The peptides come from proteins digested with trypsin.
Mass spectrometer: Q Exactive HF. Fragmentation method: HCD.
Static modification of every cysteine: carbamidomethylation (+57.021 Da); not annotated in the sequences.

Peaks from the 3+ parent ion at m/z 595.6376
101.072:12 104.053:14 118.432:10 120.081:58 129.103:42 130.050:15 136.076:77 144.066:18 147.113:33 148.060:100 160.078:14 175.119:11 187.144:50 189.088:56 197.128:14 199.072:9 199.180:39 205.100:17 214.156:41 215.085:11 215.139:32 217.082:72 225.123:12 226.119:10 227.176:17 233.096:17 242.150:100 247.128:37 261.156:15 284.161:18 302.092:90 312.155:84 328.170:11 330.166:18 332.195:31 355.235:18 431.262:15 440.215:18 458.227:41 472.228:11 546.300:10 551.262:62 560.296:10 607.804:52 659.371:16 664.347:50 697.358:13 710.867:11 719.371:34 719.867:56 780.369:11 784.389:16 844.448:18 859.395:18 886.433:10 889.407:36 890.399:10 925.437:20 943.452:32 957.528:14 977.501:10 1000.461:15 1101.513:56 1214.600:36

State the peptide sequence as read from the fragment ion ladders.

With a charge of 3+, the precursor at m/z 595.6376 amounts to 1783.891 Da as a neutral molecule.

y series read C-terminus first; origin at water plus a proton (19.018):
y1 147.113: +128.095 = K
y2 261.156: +114.043 = N
y3 332.195: +71.039 = A
y4 431.262: +99.067 = V
y5 560.296: +129.034 = E
y6 697.358: +137.062 = H
y7 784.389: +87.031 = S
y9 1000.461: +216.072 = perhaps D + T, or E + S (order unknown)
y10 1101.513: +101.052 = T
y11 1214.600: +113.087 = L/I
Delta (MH+ - last y): 570.30 = an unassigned stretch

b ions in order from the N-terminus, measured from a proton (1.007):
b2 217.082: +216.075 = perhaps D + T, or E + S (order unknown)
b3 330.166: +113.084 = L/I
b4 458.227: +128.061 = Q

b 458.227 plus y 1214.600 differs from the neutral mass plus two protons by 113.08 = L/I

So far the sequence reads {216.075}LQLLT{216.072}SHEVANK, with masses in place of the unread parts. I and L are not distinguished.

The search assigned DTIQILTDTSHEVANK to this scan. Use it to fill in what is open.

DT weighs 216.075, for the gap of 216.075.
DT weighs 216.075, for the gap of 216.072.
Total: 1783.895 Da calculated, 1783.891 Da from the precursor.

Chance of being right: 99%
Explained peaks:
101.072 Q immonium
129.103 y1-H2O
147.113 y1
187.144 internal TI-CO
189.088 a2
197.128 internal TI-H2O
199.072 b2-H2O
199.180 internal IL-CO
214.156 internal IQ-CO
215.139 internal TI
217.082 b2
227.176 internal IL
242.150 internal IQ
261.156 y2
312.155 b3-H2O
330.166 b3
332.195 y3
355.235 internal IQI
431.262 y4
440.215 b4-H2O
458.227 b4
551.262 y10++
560.296 y5
607.804 y11++
664.347 y12++
697.358 y6
719.371 y13-H2O++
719.867 y13-NH3++
784.389 y7
1000.461 y9
1101.513 y10
1214.600 y11